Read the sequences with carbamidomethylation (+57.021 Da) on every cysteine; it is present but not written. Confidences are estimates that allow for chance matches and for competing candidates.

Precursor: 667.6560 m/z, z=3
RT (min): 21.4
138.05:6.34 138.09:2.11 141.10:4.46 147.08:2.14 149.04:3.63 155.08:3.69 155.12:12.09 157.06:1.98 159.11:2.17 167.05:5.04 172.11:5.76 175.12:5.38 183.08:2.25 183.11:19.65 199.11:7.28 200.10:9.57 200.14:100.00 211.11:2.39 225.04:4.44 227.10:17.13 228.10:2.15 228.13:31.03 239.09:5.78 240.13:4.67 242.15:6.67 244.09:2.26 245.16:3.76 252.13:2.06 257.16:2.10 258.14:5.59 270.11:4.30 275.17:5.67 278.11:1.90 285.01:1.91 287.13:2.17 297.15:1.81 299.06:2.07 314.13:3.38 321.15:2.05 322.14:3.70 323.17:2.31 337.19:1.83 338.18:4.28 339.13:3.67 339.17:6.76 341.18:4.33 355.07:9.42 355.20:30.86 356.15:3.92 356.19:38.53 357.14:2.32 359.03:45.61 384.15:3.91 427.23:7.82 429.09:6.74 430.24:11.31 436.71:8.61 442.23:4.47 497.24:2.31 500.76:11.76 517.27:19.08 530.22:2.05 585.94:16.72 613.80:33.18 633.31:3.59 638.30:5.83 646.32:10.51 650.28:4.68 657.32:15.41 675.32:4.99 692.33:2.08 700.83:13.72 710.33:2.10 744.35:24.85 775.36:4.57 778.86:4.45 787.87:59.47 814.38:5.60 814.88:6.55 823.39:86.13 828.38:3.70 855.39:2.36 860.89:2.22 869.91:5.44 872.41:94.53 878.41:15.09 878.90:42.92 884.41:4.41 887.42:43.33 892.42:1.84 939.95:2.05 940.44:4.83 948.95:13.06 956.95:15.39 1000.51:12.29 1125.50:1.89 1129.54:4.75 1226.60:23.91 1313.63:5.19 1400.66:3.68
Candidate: NLQASSSSPEKPEESPASR, 99%
Molecular formula: C81H133N25O34; Species: Toxoplasma gondii; Residues the ladder does not order: N1-L2, P16-S18
Fragment matches: {"QA-CO internal": 172.11, "y1": 175.12, "PE-CO internal": 199.11, "QA internal": 200.10, "a2": 200.14, "b2-NH3": 211.11, "PE internal": 227.10, "b2": 228.13, "EK-H2O internal": 240.13, "LQ internal": 242.15, "EK internal": 258.14, "QAS internal": 287.13, "SPE internal": 314.13, "PEK-H2O internal": 337.19, "b3-H2O": 338.18, "b3-NH3": 339.17, "PEK internal": 355.20, "b3": 356.19, "b4": 427.23, "y4": 430.24, "y8++": 436.71, "SPEK internal": 442.23, "b5-NH3": 497.24, "y9++": 500.76, "y5": 517.27, "b12++": 613.80, "y6": 646.32, "y12++": 657.32, "y13-NH3++": 692.33, "y13++": 700.83, "PEKPEE internal": 710.33, "y14++": 744.35, "b8": 775.36, "y15-H2O++": 778.86, "y15++": 787.87, "y16-H2O++": 814.38, "y16-H2O++ 13C": 814.88, "y16++": 823.39, "b9-NH3": 855.39, "b9": 872.41, "y17-H2O++": 878.41, "y17-NH3++": 878.90, "y17++": 887.42, "y9": 1000.51, "b11": 1129.54, "b12": 1226.60, "y12": 1313.63, "y13": 1400.66}

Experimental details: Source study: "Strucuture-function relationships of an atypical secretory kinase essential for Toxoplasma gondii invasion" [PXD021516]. Material from Toxoplasma gondii GT1 was analysed. The peptides result from digestion with trypsin. Instrument used: Q Exactive Plus.